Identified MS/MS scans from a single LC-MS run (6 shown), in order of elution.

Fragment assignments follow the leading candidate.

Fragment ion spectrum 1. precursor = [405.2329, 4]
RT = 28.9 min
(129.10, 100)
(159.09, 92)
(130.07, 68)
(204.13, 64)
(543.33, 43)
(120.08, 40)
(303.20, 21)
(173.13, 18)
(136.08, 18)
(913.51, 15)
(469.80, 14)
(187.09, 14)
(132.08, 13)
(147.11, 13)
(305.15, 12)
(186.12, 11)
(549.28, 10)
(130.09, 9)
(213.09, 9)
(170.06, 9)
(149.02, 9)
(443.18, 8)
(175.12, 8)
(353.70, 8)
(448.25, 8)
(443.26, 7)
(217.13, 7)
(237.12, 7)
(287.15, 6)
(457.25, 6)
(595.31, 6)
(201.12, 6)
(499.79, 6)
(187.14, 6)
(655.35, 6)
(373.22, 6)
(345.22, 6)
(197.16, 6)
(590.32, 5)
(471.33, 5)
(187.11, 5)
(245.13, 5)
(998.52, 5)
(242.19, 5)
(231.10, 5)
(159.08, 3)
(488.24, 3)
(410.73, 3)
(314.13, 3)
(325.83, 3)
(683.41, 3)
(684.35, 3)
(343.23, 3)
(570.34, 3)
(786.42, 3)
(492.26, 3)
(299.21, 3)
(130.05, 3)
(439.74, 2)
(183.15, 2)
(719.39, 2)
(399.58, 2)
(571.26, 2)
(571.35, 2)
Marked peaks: 147.11 y1, 204.13 y2, 303.20 y3, 590.32 y5, 343.23 b3, 471.33 b4, 683.41 b6, 913.51 b8, 457.25 b8++, 129.10 y1-H2O, 130.09 y1-NH3, 186.12 y2-H2O, 187.11 y2-NH3, 287.15 y5-NH3++, 448.25 b8-H2O++, 314.13 PDT internal, 443.18 PDTE internal, 159.09 Imm-W
Peptide call: KTLKPDTEIWTVGK picked at isotope +2 [0.99]
Chemical formula: C74H122N18O22; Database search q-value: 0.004; Order taken from the database: K1-L3, P5-D6, T7-E8, W10-T11

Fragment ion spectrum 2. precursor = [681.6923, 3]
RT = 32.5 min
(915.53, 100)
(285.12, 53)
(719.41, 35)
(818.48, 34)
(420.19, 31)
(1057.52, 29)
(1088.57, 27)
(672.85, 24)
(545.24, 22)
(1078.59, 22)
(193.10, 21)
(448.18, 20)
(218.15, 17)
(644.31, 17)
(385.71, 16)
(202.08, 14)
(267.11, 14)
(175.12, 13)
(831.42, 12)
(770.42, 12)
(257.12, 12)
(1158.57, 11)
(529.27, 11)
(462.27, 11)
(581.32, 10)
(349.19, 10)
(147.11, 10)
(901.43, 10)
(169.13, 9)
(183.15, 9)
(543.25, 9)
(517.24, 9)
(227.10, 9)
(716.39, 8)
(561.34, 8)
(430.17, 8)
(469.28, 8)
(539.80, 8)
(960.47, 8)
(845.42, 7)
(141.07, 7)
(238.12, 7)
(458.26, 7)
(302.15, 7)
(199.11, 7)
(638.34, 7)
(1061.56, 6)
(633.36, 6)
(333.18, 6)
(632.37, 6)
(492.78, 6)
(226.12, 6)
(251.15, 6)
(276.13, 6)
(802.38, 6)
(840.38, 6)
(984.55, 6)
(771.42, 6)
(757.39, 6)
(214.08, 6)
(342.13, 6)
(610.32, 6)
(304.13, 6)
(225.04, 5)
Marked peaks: 147.11 y1, 218.15 y2, 333.18 y3, 716.39 y7, 831.42 y8, 960.47 y9, 1057.52 y10, 529.27 y10++, 1158.57 y11, 633.36 b5, 770.42 b6, 385.71 b6++, 984.55 b8, 492.78 b8++
Peptide call: KVIYEHLTPEDAAQLDAK picked at isotope +2 [0.99]
Chemical formula: C91H145N23O30; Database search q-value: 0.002; Order taken from the database: K1-E5, A12-L15

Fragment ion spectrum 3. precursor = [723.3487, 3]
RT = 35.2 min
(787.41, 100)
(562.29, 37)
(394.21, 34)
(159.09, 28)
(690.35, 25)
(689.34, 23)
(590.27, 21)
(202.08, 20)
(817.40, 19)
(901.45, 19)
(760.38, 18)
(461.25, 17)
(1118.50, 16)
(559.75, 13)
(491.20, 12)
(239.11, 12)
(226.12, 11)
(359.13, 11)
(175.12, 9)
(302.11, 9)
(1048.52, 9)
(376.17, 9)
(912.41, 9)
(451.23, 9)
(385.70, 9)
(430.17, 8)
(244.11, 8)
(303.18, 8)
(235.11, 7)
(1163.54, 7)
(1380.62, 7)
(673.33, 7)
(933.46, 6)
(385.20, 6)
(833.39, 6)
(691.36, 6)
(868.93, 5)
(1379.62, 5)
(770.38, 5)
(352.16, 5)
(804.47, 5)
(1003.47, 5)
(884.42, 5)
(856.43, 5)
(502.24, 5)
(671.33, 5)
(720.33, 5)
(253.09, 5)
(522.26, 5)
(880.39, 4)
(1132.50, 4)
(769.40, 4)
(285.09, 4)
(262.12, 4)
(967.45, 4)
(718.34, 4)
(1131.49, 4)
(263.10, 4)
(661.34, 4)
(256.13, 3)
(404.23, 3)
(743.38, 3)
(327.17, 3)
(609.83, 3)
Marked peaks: 175.12 y1, 303.18 y3, 404.23 y4, 461.25 y5, 562.29 y6, 690.35 y7, 787.41 y8, 394.21 y8++, 901.45 y9, 451.23 y9++, 1048.52 y10, 1163.54 y11, 239.11 b2, 376.17 b3, 491.20 b4, 590.27 b5, 689.34 b6, 760.38 b7, 817.40 b8, 1003.47 b9, 502.24 b9++, 1118.50 b10, 559.75 b10++, 1379.62 b12, 673.33 y7-NH3, 770.38 y8-NH3, 385.20 y8-H2O++, 385.70 y8-NH3++, 884.42 y9-NH3, 671.33 b6-H2O, 661.34 a6, 226.12 PQ internal, 235.11 DF-CO internal, 244.11 GW internal, 253.09 HD internal, 262.12 FN internal, 263.10 DF internal, 302.11 WD internal, 327.17 PQT internal, 352.16 HDV internal, 359.13 GWD internal, 430.17 AGWD internal, 159.09 Imm-W, 1380.62 b12 isotope
Peptide call: THHDVVAGWDFNPQTGTGAR picked at isotope +2 [0.99]
Chemical formula: C94H136N30O30; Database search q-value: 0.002; Order taken from the database: T1-H2, G18-A19

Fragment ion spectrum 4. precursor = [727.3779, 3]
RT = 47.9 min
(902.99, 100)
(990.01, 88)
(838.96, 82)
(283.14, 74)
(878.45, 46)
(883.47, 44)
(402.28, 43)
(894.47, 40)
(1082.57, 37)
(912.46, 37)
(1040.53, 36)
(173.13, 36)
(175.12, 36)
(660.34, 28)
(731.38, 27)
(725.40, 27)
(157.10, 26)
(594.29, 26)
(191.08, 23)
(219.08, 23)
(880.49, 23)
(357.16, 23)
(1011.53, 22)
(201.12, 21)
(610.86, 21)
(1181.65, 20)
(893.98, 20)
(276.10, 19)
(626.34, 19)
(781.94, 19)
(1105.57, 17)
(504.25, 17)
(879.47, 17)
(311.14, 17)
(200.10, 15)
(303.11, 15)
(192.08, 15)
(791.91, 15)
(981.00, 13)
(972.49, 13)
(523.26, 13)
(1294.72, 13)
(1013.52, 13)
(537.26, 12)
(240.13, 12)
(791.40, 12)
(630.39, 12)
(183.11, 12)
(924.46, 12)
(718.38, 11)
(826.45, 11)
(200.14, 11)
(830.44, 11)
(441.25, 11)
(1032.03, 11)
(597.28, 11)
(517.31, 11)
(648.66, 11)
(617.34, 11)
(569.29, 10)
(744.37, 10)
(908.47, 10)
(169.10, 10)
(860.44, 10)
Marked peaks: 175.12 y1, 504.25 y4, 617.34 y5, 731.38 y6, 878.45 y7, 1105.57 y9, 791.40 y13++, 219.08 b2, 597.28 b6, 537.26 b10++, 594.29 b11++, 860.44 y7-H2O, 191.08 a2, 569.29 a6, 791.91 y13++ isotope
Peptide call: SMLGAHPELHNIFNISNQR picked at isotope +2 [0.85]
Chemical formula: C94H148N30O28S; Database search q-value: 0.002; Order taken from the database: S1-M2, L3-H6, P7-H10, S16-Q18

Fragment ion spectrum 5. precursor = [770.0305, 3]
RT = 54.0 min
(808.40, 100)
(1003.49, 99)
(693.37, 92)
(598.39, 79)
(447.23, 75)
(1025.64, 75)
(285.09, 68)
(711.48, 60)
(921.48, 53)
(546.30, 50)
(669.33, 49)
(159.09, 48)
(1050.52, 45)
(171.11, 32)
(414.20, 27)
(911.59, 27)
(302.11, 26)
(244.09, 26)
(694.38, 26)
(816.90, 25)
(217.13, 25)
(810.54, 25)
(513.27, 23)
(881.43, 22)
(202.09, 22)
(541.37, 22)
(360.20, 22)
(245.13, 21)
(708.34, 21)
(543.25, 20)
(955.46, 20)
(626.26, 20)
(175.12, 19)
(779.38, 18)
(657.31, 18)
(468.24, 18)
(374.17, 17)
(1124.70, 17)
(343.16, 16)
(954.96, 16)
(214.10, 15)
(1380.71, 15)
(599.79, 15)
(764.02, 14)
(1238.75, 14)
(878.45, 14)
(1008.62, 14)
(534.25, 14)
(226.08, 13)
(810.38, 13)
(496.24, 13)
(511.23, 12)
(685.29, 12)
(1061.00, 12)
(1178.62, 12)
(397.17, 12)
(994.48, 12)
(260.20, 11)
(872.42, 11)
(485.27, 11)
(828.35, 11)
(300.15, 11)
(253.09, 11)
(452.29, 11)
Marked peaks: 175.12 y1, 360.20 y3, 447.23 y4, 546.30 y5, 693.37 y6, 808.40 y7, 921.48 y8, 1050.52 y9, 1178.62 y10, 1380.71 y12, 816.90 y14++, 881.43 y15++, 954.96 y16++, 1003.49 y17++, 669.33 y17+++, 1061.00 y18++, 302.11 b2, 872.42 y15-H2O++, 994.48 y17-H2O++, 685.29 b11-NH3++, 764.02 precursor-NH3+++, 217.13 PF-CO internal, 245.13 PF internal, 253.09 HD internal, 374.17 PFE internal, 626.26 PFEHD internal, 159.09 Imm-W, 955.46 y16++ isotope
Peptide call: WDPFEHDTTKELDFVSGQR picked at isotope +1 [0.99]
Chemical formula: C103H147N27O34; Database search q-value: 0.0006; Order taken from the database: H6-D7, G17-Q18

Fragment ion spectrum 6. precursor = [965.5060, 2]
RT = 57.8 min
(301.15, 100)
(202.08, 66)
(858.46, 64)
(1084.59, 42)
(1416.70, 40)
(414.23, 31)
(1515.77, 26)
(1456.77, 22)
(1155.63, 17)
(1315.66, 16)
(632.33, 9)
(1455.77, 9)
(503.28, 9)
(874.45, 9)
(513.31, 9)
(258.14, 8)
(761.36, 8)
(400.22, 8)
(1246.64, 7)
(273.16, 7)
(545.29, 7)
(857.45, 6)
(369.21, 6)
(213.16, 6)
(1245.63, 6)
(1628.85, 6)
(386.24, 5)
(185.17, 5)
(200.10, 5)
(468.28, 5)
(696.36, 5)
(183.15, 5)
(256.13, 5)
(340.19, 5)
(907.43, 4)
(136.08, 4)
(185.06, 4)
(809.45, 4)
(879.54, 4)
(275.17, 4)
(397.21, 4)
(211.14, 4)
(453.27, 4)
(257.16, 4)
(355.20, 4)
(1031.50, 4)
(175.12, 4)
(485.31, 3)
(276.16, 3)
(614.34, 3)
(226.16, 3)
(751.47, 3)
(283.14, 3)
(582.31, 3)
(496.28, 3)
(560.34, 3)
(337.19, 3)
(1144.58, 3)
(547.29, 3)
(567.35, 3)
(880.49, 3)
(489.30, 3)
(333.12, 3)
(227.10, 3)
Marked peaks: 276.16 y2, 503.28 y4, 632.33 y5, 761.36 y6, 874.45 y7, 1084.59 y9, 1155.63 y10, 1315.66 y11, 1416.70 y12, 1515.77 y13, 1628.85 y14, 202.08 b2, 301.15 b3, 414.23 b4, 513.31 b5, 258.14 y2-H2O, 185.06 b2-NH3, 283.14 b3-H2O, 397.21 b4-NH3, 496.28 b5-NH3, 273.16 a3, 386.24 a4, 485.31 a5, 183.15 PI-CO internal, 185.17 VI-CO internal, 211.14 PI internal, 213.16 VI internal, 333.12 TC[Carbamidomethyl]A internal, 453.27 PILE internal, 582.31 PILEE internal, 696.36 PILEEN internal
Peptide call: SNVIVTC[Carbamidomethyl]APILEENIEK picked at isotope +1 [0.99]
Chemical formula: C83H141N21O29S; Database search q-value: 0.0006; Order taken from the database: S1-N2, P9-I10, N14-I15, E16-K17

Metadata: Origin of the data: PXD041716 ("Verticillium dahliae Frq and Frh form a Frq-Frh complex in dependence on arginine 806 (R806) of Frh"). The biological material was derived from Verticillium dahliae JR2. The study tests whether the clock proteins Frq and Frh of the plant pathogenic fungus Verticillium dahliae form a complex, and whether this depends on arginine 806 of Frh. GFP pull-downs from strains expressing Frh-GFP or Frh(R806H)-GFP were compared with a wild-type control carrying free GFP, in three biological replicates. Recorded for this sample: strain: JR2; material: mycelium; medium: simulated xylem medium (liquid); time: 2 days. The peptides result from digestion with trypsin. Which instrument and fragmentation? Q Exactive HF and HCD.